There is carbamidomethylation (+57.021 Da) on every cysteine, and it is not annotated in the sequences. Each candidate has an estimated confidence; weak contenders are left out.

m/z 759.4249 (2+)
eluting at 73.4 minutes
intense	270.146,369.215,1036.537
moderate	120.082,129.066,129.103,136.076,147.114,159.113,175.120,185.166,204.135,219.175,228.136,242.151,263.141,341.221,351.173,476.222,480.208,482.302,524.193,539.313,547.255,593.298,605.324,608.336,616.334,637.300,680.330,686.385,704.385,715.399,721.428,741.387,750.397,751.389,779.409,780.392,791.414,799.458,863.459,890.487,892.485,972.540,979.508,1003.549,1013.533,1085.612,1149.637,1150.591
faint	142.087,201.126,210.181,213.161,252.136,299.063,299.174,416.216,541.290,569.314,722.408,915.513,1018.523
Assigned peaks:
129.103: y1-H2O
142.087: b1
147.114: y1
185.166: int. VL-CO
201.126: int. SL
204.135: y2
213.161: int. VL
228.136: int. QV
242.151: a2
252.136: b2-H2O
270.146: b2
341.221: a3
351.173: y3
369.215: b3
416.216: y4-CH4SO
480.208: y4
482.302: b4
539.313: b5
593.298: y5
608.336: b6-H2O
616.334: y12-NH3(2+)
680.330: y6
715.399: y7-CH4SO
721.428: b7-H2O
722.408: b7-NH3
779.409: y7
892.485: y8
915.513: y9-CH4SO
972.540: y10-CH4SO
979.508: y9
1018.523: y10-H2O
1036.537: y10
1149.637: y11
Putative peptide: (fo)-IQVLGSLVSLEM(ox)GK
Assignment confidence: high, 90%
Mods: formylation on the N-terminus and oxidation on M12; Chemical formula: C66H116N16O22S; Monoisotopic mass: 1516.8171 Da; Precursor error: +12.0 ppm; Bond coverage: 13 of 13; Protein match: Alpha-aminoadipic semialdehyde dehydrogenase (ALDH7A1, P49419); Organism: Homo sapiens; Observed mass: 1516.835 Da; Order not shown by the fragments: none

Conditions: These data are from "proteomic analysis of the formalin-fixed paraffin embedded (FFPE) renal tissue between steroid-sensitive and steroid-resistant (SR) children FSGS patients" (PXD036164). Source organism: Homo sapiens. Experimental condition: material: kidney biopsy, formalin-fixed paraffin-embedded; clinical group: focal segmental glomerulosclerosis (children). Peptides were generated by digestion with trypsin. Fragmentation by HCD; spectra measured on Q Exactive HF.